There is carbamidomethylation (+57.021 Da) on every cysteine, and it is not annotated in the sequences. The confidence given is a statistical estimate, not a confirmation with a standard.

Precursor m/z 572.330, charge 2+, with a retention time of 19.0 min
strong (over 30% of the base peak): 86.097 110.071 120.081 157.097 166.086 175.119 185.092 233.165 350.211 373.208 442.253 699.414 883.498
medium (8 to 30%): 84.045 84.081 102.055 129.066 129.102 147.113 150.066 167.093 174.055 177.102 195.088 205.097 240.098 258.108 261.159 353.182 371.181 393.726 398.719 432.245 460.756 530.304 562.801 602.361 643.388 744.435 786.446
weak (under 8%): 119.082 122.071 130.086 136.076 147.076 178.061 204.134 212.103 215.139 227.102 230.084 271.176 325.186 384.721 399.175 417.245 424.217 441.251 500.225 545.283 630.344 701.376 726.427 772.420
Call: FLPSPGKIER - 0.99
Calculated mass: 1142.6448 Da | Explained intensity: 56% | Bonds covered: 6 of 9 | From protein: Biotin carboxylase (accC, B6ENA2) | Order not fixed by the main ion series: F1-L2, G6-K7, I8-E9
Fragment assignments: 175.12: y(1), 417.25: y(3), 602.36: y(5), 699.41: y(6), 350.21: y(6)^2, 786.45: y(7), 393.73: y(7)^2, 883.50: y(8), 442.25: y(8)^2, 261.16: b(2), 384.72: y(7)-18^2, 233.17: a(2), 157.10: internal PS-28, 185.09: internal PS, 84.05: imm. E-18, 84.08: imm. K-17, 86.10: imm. L/I, 102.06: imm. E, 120.08: imm. F
Likely co-fragmented peptide: GFGHTLGNALR, 2+, precursor 571.81. Ions: 205.10: b(2), 399.18: b(4), 500.23: b(5), 530.30: y(5), 643.39: y(6), 744.44: y(7)

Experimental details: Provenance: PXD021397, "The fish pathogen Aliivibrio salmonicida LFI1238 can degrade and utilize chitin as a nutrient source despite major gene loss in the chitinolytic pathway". Material from Aliivibrio salmonicida LFI1238 was analysed. The sample: strain: LFI1238; medium: minimal medium with 1% beta-chitin as sole carbon source; time: mid-exponential phase. Peptides were produced with trypsin as the protease. MS instrument: Q Exactive | fragmentation: HCD.